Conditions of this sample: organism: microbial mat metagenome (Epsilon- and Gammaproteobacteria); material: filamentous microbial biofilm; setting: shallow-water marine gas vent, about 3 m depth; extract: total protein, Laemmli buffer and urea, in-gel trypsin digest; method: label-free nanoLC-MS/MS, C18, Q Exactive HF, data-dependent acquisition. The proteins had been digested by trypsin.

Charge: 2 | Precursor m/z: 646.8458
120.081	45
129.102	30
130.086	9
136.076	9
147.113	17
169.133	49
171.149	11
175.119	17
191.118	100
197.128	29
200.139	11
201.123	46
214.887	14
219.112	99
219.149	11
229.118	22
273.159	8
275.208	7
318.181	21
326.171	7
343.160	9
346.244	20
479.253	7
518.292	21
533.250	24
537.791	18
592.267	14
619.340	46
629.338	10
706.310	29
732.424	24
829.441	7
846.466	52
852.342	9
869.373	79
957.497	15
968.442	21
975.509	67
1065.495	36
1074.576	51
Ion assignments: {"imm(F)": 120.081, "y1-H2O": 129.102, "y1-NH3": 130.086, "y1": 147.113, "a2": 191.118, "int. AK": 200.139, "int. VE-CO": 201.123, "b2": 219.112, "int. VE": 229.118, "y2": 275.208, "b3": 318.181, "int. VEN": 343.160, "y3": 346.244, "y9-H2O++": 479.253, "y5": 518.292, "y10++": 537.791, "y6": 619.340, "y7": 732.424, "y8-NH3": 829.441, "y8": 846.466, "y9-H2O": 957.497, "y9": 975.509, "y10": 1074.576}
Ranking:
#1 AFVENLTGDAKK (0.99)
Modified residues: none; Calculated monoisotopic mass: 1291.6772 Da; Mass error: -0.1 ppm; Matched intensity: 66%; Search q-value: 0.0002